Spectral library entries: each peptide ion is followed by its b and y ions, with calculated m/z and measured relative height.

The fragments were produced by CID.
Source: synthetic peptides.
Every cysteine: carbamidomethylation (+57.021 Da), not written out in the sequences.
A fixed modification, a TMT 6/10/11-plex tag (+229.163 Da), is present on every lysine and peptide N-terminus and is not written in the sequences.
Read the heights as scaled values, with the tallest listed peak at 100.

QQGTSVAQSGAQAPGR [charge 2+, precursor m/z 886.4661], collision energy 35
329.193   34% <y3>
358.229   51% <b1>
372.193   2% <y8++>
400.230   21% <y4>
486.287   51% <b2>
528.289   5% <y5>
543.309   25% <b3>
564.791   5% <y12++>
599.326   15% <y6>
615.315   3% <y13++>
643.826   2% <y14++>
644.357   37% <b4>
656.347   14% <y7>
707.855   5% <y15++>
731.389   53% <b5>
743.379   59% <y8>
830.457   62% <b6>
871.438   55% <y9>
901.494   40% <b7>
942.475   100% <y10>
1029.553   55% <b8>
1041.544   34% <y11>
1116.585   23% <b9>
1128.576   46% <y12>
1173.606   15% <b10>
1229.623   24% <y13>
1244.643   31% <b11>
1286.645   60% <y14>
1372.702   46% <b12>
1414.703   64% <y15>
1443.739   86% <b13>
1597.813   19% <b15>

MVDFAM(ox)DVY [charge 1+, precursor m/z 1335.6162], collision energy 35
460.279   4% <b2>
575.306   27% <b3>
722.374   11% <b4>
793.412   17% <b5>
876.344   7% <y7>
940.447   5% <b6>
1055.474   44% <b7>
1154.542   100% <b8>

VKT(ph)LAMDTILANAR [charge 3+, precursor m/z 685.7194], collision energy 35
329.239   4% <b1>
343.752   7% <b2++>
360.199   1% <y3>
431.236   4% <y4>
434.259   3% <b3++>
490.801   4% <b4++>
502.763   1% <y9++>
526.320   20% <b5++>
538.282   2% <y10++>
544.320   10% <y5>
591.840   100% <b6++>
594.824   3% <y11++>
649.353   22% <b7++>
657.404   21% <y6>
685.331   13% <y12++>
686.497   4% <b2>
699.877   2% <b8++>
756.419   3% <b9++>
758.452   20% <y7>
812.961   4% <b10++>
848.480   3% <b11++>
863.960   2% <y13++>
873.479   10% <y8>
905.501   2% <b12++>
941.020   3% <b13++>
1004.519   14% <y9>
1075.556   12% <y10>
1188.641   12% <y11>

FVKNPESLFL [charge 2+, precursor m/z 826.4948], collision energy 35
279.170   1% <y2>
377.239   5% <b1>
476.307   6% <b2>
522.834   2% <b5++>
587.355   38% <b6++>
608.329   2% <y5>
630.871   69% <b7++>
687.413   82% <b8++>
705.382   9% <y6>
760.948   100% <b9++>
833.565   4% <b3>
947.608   16% <b4>
1173.703   3% <b6>
1176.683   8% <y8>
1260.735   2% <b7>
1275.751   2% <y9>
1373.819   2% <b8>